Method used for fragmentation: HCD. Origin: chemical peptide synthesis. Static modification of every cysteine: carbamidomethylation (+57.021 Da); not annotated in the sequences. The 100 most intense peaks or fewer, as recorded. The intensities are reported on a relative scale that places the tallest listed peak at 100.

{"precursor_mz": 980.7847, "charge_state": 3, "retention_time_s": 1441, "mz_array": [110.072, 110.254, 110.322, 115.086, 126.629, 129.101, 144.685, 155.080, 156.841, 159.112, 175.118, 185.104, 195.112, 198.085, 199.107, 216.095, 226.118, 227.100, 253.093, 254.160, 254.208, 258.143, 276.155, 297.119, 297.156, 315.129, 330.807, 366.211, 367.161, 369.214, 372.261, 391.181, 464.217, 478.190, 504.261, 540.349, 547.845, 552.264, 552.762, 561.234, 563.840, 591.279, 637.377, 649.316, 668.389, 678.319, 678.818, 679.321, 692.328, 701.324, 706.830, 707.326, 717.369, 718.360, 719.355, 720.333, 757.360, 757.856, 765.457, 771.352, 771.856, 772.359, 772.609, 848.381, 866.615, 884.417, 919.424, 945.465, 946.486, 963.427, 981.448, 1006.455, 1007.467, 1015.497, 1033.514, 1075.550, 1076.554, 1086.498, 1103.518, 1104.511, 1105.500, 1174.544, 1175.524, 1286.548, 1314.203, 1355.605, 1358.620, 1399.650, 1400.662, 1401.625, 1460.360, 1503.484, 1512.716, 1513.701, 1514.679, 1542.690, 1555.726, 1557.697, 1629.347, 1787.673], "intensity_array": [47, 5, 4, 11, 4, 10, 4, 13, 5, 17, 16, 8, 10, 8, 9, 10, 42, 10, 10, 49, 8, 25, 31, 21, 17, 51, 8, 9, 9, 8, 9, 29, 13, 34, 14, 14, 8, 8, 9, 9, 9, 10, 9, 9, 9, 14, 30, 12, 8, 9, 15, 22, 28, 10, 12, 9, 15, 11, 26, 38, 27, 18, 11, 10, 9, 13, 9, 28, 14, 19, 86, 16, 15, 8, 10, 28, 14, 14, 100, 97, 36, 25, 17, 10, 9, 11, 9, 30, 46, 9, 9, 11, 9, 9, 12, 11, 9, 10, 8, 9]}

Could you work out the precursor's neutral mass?
The calculation (m/z − 1.00728) × 3 returns 2939.332 Da.

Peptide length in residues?
Number of residues: 29.

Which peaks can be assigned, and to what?
y1 175.118 | y5 504.261 | y6 591.279 | y7 719.355 | y8 848.381 | y10 1006.455 | y11 1103.518 | y11²⁺ 552.264 | y12 1174.544 | y14 1399.650 | b2 254.160 | b7 717.369 | b9 945.465 | b13 1355.605 | b13²⁺ 678.319 | b14²⁺ 706.830 | b15²⁺ 771.352 | b18²⁺ 919.424 | b23²⁺ 1175.524 | y7-H2O 701.324 | y11-NH3 1086.498 | y26-H2O²⁺ 1286.548 | b10-NH3 1015.497 | int APG 226.118 | int PQA 297.156 | int PGPD 367.161 | imm. H 110.072 | y11²⁺ 13C 552.762 | b14²⁺ 13C 707.326 | b15²⁺ 13C 771.856 | b15²⁺ 13C2 772.359 | y10 13C 1007.467 | y14 13C 1400.662

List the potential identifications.
PRPPGPDLDSAHDGEPQAPGTEQSGTGNR, firm